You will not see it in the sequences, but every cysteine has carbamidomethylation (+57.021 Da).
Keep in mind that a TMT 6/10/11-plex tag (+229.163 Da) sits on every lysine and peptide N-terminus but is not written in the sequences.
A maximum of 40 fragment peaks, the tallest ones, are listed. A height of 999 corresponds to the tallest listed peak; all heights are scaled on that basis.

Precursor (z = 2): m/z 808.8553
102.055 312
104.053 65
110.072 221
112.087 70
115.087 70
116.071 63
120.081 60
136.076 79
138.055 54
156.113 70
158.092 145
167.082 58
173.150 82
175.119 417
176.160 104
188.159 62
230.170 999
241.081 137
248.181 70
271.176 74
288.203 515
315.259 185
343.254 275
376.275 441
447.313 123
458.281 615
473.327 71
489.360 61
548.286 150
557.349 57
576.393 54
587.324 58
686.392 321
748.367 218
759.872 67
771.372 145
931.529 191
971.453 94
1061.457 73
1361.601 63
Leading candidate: LDES(+79.97)DAEMELR
Conf.: secure, 99%
Molecular formula: C60[13C]4H107N15[15N]O28PS | Error: -2.7 ppm | Explained intensity: 64% | Organism: Homo sapiens | Observed mass: 1615.696 Da | Residues the ladder does not order: S4-D5, A6-E7, M8-E9
Fragment ions:
- 230.170: tag ion
- 458.281: b2
- 288.203: y2
- 175.119: y1
- 102.055: immonium E
- 343.254: b1
- 748.367: y6
- 315.259: a1
- 548.286: y4
- 158.092: y1-NH3
- 771.372: b5-H3PO4
- 971.453: b7-H3PO4
- 271.176: y2-NH3
- 1061.457: y9-H3PO4
- 112.087: immonium R-NH3
- 759.872: precursor-H3PO4^2
- 104.053: immonium M
- 587.324: b3

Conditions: Sample origin: Homo sapiens. Sample details: strain: MCF-7; material: cells; mixed conditions: estrogen; estrogen plus rapamycin. Acquisition was done on Q Exactive.